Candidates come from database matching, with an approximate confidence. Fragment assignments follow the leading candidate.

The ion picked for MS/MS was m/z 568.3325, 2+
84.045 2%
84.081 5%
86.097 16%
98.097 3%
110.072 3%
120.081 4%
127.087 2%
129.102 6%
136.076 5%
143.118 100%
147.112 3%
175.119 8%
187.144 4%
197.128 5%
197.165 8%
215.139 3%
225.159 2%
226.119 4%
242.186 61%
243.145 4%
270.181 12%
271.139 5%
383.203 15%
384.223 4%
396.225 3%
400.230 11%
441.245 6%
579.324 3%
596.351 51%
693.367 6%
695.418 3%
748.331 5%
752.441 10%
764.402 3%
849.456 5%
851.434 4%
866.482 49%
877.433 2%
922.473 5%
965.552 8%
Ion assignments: 175.119 y1 +R | 400.230 y3 +PQ | 596.351 y5 +PV | 695.418 y6 +V | 752.441 y7 +G | 866.482 y8 +N | 965.552 y9 +V | 270.181 b2 +(+57.02)-LV | 384.223 b3 +N | 441.245 b4 +G | 383.203 y3-NH3 | 579.324 y5-NH3 | 849.456 y8-NH3 | 143.118 a1 | 242.186 a2 | 197.128 internal VP | 226.119 internal PQ | 271.139 internal VNG | 84.045 immonium Q-NH3 | 86.097 immonium L/I
Match: (+57.02)-LVNGVPVPQR 85%; else another sequence or form 15%
Formula: C50H86N16O14
Calculated monoisotopic mass: 1134.6509 Da
From protein: S-adenosylmethionine synthase (PHATRDRAFT_bd913, B7S466)
Position in protein: 177-186
Species: Phaeodactylum tricornutum
Neutral mass: 1134.650 Da

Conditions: This one is from Phaeodactylum tricornutum. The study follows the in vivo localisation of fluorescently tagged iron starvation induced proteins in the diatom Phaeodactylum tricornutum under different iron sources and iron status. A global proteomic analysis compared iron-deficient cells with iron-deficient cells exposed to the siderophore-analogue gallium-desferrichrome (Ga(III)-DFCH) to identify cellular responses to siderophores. Digestion protease: trypsin. What were the spectra measured on? Q Exactive Plus.